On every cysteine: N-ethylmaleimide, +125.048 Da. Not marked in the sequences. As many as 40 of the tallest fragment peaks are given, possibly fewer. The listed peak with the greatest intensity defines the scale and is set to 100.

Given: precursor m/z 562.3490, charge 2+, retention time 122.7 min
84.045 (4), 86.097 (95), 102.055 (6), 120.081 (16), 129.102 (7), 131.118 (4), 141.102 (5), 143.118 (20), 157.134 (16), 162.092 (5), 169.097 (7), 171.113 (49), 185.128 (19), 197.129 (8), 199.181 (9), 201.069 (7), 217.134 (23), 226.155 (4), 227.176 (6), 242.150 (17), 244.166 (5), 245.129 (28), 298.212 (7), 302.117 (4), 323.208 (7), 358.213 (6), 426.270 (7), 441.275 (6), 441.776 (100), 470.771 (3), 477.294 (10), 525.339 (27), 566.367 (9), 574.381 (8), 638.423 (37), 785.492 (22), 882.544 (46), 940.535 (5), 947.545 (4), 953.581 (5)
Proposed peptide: GLAPFIVQLR(+10.01)
Conf.: 0.99
Molecular formula: C47[13C]6H88N10[15N]4O12; Theoretical neutral mass: 1122.6789 Da; Precursor error: +4.1 ppm; Intensity explained: 82%; Cleavages seen: 8 of 9; Residues the ladder does not order: G1-L2
Ions assigned:
y1 +R(+10.01)	185.128
y2 +L	298.212
y3 +Q	426.270
y4 +V	525.339
y5 +I	638.423
y6 +F	785.492
y7 +P	882.544
y7^2	441.776
y8 +A	953.581
y8^2	477.294
b2 +GL	171.113
b3 +A	242.150
a2	143.118
internal AP-CO	141.102
internal AP	169.097
internal PF-CO	217.134
internal PF	245.129
internal PFI	358.213
immonium Q-NH3	84.045
immonium L/I	86.097
immonium F	120.081

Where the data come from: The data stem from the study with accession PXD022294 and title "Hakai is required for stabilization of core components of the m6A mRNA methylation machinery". The sample was obtained from Drosophila melanogaster. Sample conditions: strain: S2R+; material: cells; silac mix: Hakai knockdown (heavy) vs lacZ control knockdown (light), forward. Proteins were cut into peptides with trypsin. Tandem mass spectra were obtained on Q Exactive Plus by means of HCD fragmentation.